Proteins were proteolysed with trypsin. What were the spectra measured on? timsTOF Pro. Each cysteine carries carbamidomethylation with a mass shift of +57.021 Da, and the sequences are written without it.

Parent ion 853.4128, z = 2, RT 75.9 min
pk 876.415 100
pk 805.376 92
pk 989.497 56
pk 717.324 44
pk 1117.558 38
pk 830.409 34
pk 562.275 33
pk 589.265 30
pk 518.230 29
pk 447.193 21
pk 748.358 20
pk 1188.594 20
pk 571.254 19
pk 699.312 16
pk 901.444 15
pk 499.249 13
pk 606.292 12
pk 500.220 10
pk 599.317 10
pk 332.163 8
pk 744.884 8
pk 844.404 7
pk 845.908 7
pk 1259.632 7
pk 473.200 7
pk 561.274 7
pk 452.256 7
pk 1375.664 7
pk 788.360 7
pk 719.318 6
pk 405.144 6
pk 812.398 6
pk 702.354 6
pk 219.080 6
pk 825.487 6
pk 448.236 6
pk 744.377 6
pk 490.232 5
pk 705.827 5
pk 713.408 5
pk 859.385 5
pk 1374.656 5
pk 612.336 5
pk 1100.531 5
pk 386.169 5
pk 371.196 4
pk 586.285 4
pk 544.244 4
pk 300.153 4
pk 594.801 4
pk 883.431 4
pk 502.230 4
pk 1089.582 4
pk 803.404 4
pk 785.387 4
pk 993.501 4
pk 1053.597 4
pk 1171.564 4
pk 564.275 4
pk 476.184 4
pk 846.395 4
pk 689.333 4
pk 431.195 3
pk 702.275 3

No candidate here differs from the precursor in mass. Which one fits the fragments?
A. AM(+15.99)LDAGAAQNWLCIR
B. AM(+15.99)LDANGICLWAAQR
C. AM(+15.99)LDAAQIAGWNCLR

Answer: C

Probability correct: 99%
Peak labels: 448.236 (y3), 562.275 (y4), 748.358 (y5), 805.376 (y6), 876.415 (y7), 989.497 (y8), 1117.558 (y9), 1188.594 (y10), 594.801 (y10 2+), 1259.632 (y11), 1374.656 (y12), 744.377 (y13 2+), 219.080 (b2), 332.163 (b3), 447.193 (b4), 518.230 (b5), 589.265 (b6), 717.324 (b7), 830.409 (b8), 901.444 (b9), 788.360 (y6-NH3), 859.385 (y7-NH3), 1100.531 (y9-NH3), 1171.564 (y10-NH3), 586.285 (y10-NH3 2+), 500.220 (b5-H2O), 571.254 (b6-H2O), 699.312 (b7-H2O), 812.398 (b8-H2O), 883.431 (b9-H2O), 490.232 (a5), 561.274 (a6), 689.333 (a7), 844.404 (precursor-H2O 2+), 300.153 (int(LDA)), 386.169 (int(DAAQ)), 744.884 (y13 2+ 13C), 1375.664 (y12 13C)